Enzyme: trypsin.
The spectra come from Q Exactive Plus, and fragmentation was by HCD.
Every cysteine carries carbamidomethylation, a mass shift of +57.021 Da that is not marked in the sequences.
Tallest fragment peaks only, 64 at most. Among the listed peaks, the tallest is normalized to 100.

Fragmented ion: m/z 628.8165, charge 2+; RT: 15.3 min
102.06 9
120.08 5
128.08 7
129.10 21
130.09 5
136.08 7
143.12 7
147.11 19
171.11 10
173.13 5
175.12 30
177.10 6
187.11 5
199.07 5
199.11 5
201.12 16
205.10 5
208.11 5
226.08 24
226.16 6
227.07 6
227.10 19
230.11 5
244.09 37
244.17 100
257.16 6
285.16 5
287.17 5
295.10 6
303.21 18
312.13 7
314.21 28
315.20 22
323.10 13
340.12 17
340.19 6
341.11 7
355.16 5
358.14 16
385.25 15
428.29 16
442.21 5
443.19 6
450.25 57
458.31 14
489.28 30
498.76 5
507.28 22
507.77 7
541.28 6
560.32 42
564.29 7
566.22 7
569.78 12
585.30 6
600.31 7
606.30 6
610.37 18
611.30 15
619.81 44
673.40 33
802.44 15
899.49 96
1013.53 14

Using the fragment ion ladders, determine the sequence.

The neutral mass calculated from the precursor m/z 628.8165 and charge 2+ is 1255.618 Da.

From the C-terminus, the y series, with water plus one proton (19.018) as its origin:
y1 175.12: +156.10 = R
y2 303.21: +128.09 = K
y? 489.28: +186.07 = possibly W, or A + D, or E + G
y? 560.32: +71.04 = A
y? 673.40: +113.08 = L/I
y? 802.44: +129.04 = E
y? 899.49: +97.05 = P
y? 1013.53: +114.04 = N
Step from the final y ion to the whole peptide (MH+): 243.10 = possibly D + Q, or E + N, or G + W

b ladder, read from the N-terminal end, beginning with a proton (1.007):
b2 244.09: +243.08 = possibly D + Q, or E + N, or G + W
b3 358.14: +114.05 = N

Sequence with mass gaps: <243.08>NPELA<186.07>KR. L stands for leucine or isoleucine, which have the same mass.

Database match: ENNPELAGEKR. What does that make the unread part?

EN weighs 243.086, for the gap of 243.08.
GE weighs 186.064, for the gap of 186.07.
The whole peptide comes to 1255.616 Da, against 1255.618 measured.

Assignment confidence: 99%
Matched peaks: 175.12 -> y(1) +R; 303.21 -> y(2) +K; 489.28 -> y(4) +GE; 560.32 -> y(5) +A; 673.40 -> y(6) +L; 802.44 -> y(7) +E; 899.49 -> y(8) +P; 450.25 -> y(8)++; 1013.53 -> y(9) +N; 507.28 -> y(9)++; 564.29 -> y(10)++ +N; 244.09 -> b(2) +EN; 358.14 -> b(3) +N; 498.76 -> y(9)-NH3++; 226.08 -> b(2)-H2O; 227.07 -> b(2)-NH3; 340.12 -> b(3)-H2O; 341.11 -> b(3)-NH3; 566.22 -> b(5)-H2O; 102.06 -> a(1); 619.81 -> precursor-H2O++; 199.11 -> internal PE-CO; 227.10 -> internal PE; 340.19 -> internal PEL